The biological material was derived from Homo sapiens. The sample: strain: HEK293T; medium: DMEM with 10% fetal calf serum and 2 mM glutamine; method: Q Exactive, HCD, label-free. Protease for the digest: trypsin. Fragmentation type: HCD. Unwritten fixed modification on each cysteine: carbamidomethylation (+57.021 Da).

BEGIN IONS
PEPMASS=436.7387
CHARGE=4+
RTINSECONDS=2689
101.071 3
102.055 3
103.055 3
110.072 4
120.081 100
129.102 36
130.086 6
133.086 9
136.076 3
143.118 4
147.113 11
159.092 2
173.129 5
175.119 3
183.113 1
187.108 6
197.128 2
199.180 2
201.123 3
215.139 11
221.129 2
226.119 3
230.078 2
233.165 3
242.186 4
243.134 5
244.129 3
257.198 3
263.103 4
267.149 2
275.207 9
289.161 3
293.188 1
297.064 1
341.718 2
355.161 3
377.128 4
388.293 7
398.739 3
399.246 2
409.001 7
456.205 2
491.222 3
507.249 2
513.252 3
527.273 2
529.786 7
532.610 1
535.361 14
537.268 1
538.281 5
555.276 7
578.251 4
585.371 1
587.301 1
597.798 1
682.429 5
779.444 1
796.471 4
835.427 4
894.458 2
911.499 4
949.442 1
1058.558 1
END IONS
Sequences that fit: {"LEDKTVFDNFFIKK": "99%"}
Intensity explained: 70%; Source protein: DNA-dependent metalloprotease SPRTN (SPRTN, Q9H040); Protein positions: 411-424; Observed mass: 1742.926 Da
What each peak is:
102.06	imm(E)
120.08	imm(F)
129.10	y1-H2O
130.09	y1-NH3
147.11	y1
173.13	internal TV-CO
183.11	internal TV-H2O
201.12	internal TV
215.14	a2
230.08	internal DN
242.19	internal IK
243.13	b2
244.13	internal DK
257.20	y2-H2O
263.10	internal FD
275.21	y2
341.72	y5++
388.29	y3
398.74	y6++
529.79	y8++
535.36	y4
587.30	b5
682.43	y5
779.44	y6-NH3
796.47	y6
911.50	y7
1058.56	y8